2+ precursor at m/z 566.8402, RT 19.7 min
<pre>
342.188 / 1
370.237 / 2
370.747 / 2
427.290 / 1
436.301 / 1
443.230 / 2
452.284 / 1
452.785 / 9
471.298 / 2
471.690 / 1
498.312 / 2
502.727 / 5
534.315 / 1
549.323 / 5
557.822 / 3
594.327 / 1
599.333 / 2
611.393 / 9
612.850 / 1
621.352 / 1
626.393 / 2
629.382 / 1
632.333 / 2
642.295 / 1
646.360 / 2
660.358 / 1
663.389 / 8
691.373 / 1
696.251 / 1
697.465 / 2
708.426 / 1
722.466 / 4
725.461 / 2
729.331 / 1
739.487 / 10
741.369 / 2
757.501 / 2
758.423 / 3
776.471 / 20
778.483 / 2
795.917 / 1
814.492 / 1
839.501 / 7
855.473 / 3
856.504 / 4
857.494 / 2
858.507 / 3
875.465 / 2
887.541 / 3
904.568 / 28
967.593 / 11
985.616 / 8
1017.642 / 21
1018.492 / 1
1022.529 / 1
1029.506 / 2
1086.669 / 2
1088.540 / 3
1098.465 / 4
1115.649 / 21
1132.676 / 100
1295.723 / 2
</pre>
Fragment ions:
452.28  b4-H2O
452.79  y7^2+
498.31  RVNK internal
626.39  b5
646.36  y5-NH3
663.39  y5
697.47  a6
708.43  b6-NH3
725.46  b6
776.47  y6
839.50  b7
887.54  y7-NH3
904.57  y7
967.59  b8
1017.64  y8
1132.68  prec
Peptide: DIKIRVNKF
Assignment confidence: 99%
Chemical formula: C52H89N15O13 | Calculated mass: 1131.6764 Da | Precursor mass error: -9.3 ppm | Backbone bonds with an ion: 8 of 8 | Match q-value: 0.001 | From protein: DNA (cytosine-5)-methyltransferase 1 (DNMT1, P26358) | Location: 1013-1021 | Protein's organism: Homo sapiens | Order not shown by the fragments: none

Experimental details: This sample is of Homo sapiens origin. The study maps the HLA class I immunopeptidome of mesothelioma to find candidate vaccine antigens such as cancer-testis antigens, endogenous retrovirus peptides and modified peptides. This deposit holds four pleural effusion cell samples, one per patient with epithelioid mesothelioma, each analysed once; there is no control group. Conditions of this sample: material: pleural effusion cells; clinical group: epithelioid malignant pleural mesothelioma; extract: HLA class I peptides (W6/32 immunoprecipitation). Was there a digestion step? No, the peptides were measured without protease treatment. The instrument used was Bruker Daltonics timsTOF series.